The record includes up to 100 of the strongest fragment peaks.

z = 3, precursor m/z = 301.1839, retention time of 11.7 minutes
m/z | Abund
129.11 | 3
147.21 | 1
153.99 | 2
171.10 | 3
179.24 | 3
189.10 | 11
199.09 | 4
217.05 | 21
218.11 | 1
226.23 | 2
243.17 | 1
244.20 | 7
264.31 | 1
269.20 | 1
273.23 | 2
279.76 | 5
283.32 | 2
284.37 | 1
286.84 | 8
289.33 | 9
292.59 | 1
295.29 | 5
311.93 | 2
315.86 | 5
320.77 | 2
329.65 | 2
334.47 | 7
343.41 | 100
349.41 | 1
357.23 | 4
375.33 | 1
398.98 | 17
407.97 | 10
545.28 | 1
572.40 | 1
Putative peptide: SELSKLPK
Assignment confidence: 0.99
PTMs: none
Formula: C40H72N10O13
Matched intensity: 72%
Residues the ladder does not order: S4-K5, P7-K8
Ion assignments: {"129.11": "y1-H2O", "179.24": "y3(2+)", "189.10": "a2", "199.09": "b2-H2O", "217.05": "b2", "226.23": "y2-H2O", "244.20": "y2", "286.84": "y5(2+)", "295.29": "p-H2O(3+)", "343.41": "y6(2+)", "357.23": "y3", "407.97": "y7(2+)"}

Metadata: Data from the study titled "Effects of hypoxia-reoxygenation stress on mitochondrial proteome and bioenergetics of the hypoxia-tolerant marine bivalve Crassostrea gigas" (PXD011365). Source organism: Magallana gigas. The proteins underwent trypsin digestion. Method used for fragmentation: CID. Fragment masses are of low resolution, good to about 0.5 m/z.